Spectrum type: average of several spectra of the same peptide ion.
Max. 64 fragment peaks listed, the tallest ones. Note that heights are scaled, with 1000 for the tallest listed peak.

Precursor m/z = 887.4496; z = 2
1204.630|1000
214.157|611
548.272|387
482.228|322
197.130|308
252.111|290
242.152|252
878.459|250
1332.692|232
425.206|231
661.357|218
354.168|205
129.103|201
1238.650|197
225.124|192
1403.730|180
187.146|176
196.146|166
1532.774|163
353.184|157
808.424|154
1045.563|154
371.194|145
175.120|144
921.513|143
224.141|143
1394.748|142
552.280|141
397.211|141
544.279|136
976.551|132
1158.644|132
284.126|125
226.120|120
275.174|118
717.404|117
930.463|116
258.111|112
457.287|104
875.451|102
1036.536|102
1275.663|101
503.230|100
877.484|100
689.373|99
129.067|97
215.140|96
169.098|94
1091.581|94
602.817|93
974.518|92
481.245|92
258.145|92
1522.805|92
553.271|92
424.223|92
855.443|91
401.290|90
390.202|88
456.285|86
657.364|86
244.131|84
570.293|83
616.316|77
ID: HNQGVFDVYTPDILR
Estimated confidence: 99%
Could also be: -
Theoretical neutral mass: 1772.8846 Da
Intensity explained: 14%
Protein: Formate acetyltransferase 1 (pflB, P09373)
Residues: 145-159
Taxon: Escherichia coli
Fragment assignments: 252.111: b2 | 878.459: parent-H2O++ | 1238.650: y10 | 175.120: y1 | 1394.748: y12 | 976.551: y8 | 877.484: y7 | 1091.581: y9 | 1522.805: y13 | 401.290: y3
Looks chimeric with: QIEAGAPADLFISADQK [z=2] - 242.152: b2 | 275.174: y2 | 371.194: b3 | 390.202: y3 | 548.272: y5 | 570.293: b6 | 661.357: y6 | 808.424: y7 | 921.513: y8 | 1036.536: y9 | 1204.630: y11 | 1275.663: y12 | 1332.692: y13 | 1403.730: y14 | 1532.774: y15

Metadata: The sample analysed here came from Escherichia coli. The fragmentation method was HCD.